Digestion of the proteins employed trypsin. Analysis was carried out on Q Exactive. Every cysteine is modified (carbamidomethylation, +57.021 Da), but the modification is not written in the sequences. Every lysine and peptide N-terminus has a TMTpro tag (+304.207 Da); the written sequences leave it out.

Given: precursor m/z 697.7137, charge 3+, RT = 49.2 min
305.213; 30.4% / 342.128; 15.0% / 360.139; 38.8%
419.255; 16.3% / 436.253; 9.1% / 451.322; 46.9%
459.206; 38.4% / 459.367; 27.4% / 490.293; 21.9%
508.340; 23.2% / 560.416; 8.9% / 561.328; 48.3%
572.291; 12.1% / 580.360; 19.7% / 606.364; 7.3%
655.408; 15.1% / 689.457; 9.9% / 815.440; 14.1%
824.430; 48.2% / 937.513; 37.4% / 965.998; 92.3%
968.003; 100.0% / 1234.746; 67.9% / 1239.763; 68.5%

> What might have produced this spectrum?
NAAPFRSEVCFGK
Confidence: confident, 99%

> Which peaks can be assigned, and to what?
mz,ion
561.328,b3
451.322,y1
305.213,cleaved tag
508.340,y2
490.293,b2
419.255,b1
655.408,y3
815.440,y4

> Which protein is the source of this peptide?
Guanine nucleotide-binding protein-like 3 (GNL3, Q9BVP2), residues 225 to 237.